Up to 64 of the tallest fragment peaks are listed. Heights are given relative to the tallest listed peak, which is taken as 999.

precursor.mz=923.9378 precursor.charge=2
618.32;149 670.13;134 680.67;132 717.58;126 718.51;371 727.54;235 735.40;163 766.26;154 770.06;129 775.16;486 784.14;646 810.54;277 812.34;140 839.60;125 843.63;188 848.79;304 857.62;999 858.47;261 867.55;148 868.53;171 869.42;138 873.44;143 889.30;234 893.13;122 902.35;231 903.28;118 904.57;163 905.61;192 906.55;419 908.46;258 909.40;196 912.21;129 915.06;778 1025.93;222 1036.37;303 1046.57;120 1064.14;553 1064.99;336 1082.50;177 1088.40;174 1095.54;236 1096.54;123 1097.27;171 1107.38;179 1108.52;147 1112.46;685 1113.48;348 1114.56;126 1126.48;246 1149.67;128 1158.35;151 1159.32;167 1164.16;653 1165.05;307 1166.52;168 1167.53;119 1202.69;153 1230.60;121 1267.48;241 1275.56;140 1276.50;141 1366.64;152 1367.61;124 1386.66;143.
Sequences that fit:
1) LNTDQYPLHFHSLFD	high, 99%
Modified residues: none
Elemental formula: C86H119N21O25
Mass error: -4.1 ppm
Intensity explained: 35%
Protein match: NADH dehydrogenase [ubiquinone] 1 alpha subcomplex subunit 8 (CGI_10012428, K1RNS1)
Protein positions: 122-136
Organism: Magallana gigas
Residues whose order the peaks leave open: T3-Q5, P7-L8, S12-L13
Ions assigned: 618.32 is y5, 735.40 is b6, 784.14 is b13^2, 810.54 is y13^2, 857.62 is b14^2, 867.55 is y14^2, 902.35 is y7, 903.28 is y7+i, 915.06 is p-18^2, 1082.50 is b9, 1112.46 is y9, 1113.48 is y9+i, 1275.56 is y10, 1276.50 is y10+i, 1366.64 is b11, 1367.61 is b11+i, 1386.66 is y11-17

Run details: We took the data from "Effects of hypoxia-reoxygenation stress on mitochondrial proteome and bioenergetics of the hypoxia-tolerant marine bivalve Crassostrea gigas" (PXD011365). Biological source: Magallana gigas. The proteins were cleaved with trypsin. The spectra were recorded with CID fragmentation. Fragment tolerance: 0.5 m/z.